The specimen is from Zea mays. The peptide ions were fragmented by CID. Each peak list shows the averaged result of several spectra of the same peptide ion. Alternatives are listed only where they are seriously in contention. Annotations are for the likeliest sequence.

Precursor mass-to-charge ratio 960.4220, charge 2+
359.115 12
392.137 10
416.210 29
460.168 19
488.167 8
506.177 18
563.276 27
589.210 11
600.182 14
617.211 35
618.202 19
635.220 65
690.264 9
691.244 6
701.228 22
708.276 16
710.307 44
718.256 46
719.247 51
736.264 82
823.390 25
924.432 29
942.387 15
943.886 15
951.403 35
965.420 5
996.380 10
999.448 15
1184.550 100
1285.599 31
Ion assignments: y4 (416.210), y5 +F (563.276), y6 +M(+15.99) (710.307), y7 +I (823.390), y8 +T (924.432), y10 +PY (1184.550), y11 +T (1285.599), b3 +EFD (392.137), b4 +N (506.177), b5 +E (635.220), b6 +T (736.264), b8 +PY (996.380), b4-H2O (488.167), b5-H2O (617.211), b5-NH3 (618.202), b6-H2O (718.256), b6-NH3 (719.247), a6 (708.276), precursor-H2O 2+ (951.403), int(DNE) (359.115), int(DNET) (460.168)
Peptide call: EFDNETPYTIM(+15.99)FGPDK (prob. 99%)
Modified residues: oxidation on M11
Chemical formula: C86H122N18O30S
Monoisotopic mass: 1918.8295 Da
Cleavages seen: 9 of 15
Residues whose order the peaks leave open: E1-D3, P7-Y8, G13-K16